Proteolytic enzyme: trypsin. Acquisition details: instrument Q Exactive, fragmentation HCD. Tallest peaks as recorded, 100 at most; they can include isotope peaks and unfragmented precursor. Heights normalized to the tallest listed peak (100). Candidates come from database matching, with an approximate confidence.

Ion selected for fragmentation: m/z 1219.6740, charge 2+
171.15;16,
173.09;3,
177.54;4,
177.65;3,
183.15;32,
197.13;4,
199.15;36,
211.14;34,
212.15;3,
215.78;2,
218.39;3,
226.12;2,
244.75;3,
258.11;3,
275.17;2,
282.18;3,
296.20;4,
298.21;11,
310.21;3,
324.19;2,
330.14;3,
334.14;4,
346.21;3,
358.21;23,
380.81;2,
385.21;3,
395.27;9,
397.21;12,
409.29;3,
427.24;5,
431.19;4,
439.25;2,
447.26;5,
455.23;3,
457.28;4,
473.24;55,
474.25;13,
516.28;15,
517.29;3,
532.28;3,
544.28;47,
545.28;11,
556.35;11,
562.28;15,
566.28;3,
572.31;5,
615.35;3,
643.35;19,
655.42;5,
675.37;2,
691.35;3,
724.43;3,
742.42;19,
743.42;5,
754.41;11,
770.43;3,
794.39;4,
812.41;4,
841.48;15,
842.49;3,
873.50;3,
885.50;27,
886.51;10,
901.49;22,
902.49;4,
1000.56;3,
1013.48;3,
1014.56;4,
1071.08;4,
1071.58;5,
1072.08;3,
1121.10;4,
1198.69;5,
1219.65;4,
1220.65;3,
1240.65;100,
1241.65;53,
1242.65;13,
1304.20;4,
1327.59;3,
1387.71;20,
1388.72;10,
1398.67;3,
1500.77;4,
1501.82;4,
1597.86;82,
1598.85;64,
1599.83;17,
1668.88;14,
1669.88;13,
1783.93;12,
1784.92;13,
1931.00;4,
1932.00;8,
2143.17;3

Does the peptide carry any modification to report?
No, there is none to report.

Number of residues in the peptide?
Peptide length = 22 residues.

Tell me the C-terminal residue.
The residue is lysine (K).

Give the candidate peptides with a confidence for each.
VVVPIFDAPLFPEEPLLDTAQK, 0.99

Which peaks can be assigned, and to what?
171.15 is a2 | 173.09 is internal TA | 183.15 is internal PI-CO | 197.13 is internal VP | 199.15 is b2 | 211.14 is internal PI | 212.15 is internal PI 13C | 275.17 is y2 | 282.18 is internal APL | 296.20 is internal VVP | 298.21 is b3 | 310.21 is internal VPI | 334.14 is internal FDA | 346.21 is y3 | 358.21 is internal PIF | 395.27 is b4 | 397.21 is internal DAPL | 409.29 is internal VVPI | 431.19 is internal FDAP | 447.26 is y4 | 473.24 is internal PIFD | 474.25 is internal PIFD 13C | 544.28 is y5-H2O | 545.28 is y5-H2O 13C | 562.28 is y5 | 566.28 is internal PEEPL | 655.42 is b6 | 675.37 is y6 | 770.43 is y7-H2O | 841.48 is b8 | 842.49 is b8 13C | 885.50 is y8 | 886.51 is y8 13C | 1014.56 is y9 | 1071.08 is y19^2 | 1071.58 is y19^2 13C | 1072.08 is y19^2 13C2 | 1198.69 is b11 | 1240.65 is y11 | 1241.65 is y11 13C | 1242.65 is y11 13C2 | 1387.71 is y12 | 1388.72 is y12 13C | 1597.86 is y14 | 1598.85 is y14 13C | 1668.88 is y15 | 1669.88 is y15 13C | 1783.93 is y16 | 1784.92 is y16 13C | 1931.00 is y17 | 1932.00 is y17 13C

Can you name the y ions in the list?
y2, y3, y4, y5, y6, y8, y9, y11, y12, y14, y15, y16, y17 and y19.

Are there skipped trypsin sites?
Missed cleavages: none.

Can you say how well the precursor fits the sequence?
By calculation the m/z is 1219.6645, which means an error of +7.8 ppm.

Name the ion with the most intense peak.
Identity of m/z 1240.65: y11 - the last 11 residues (PEEPLLDTAQK), charge 1+.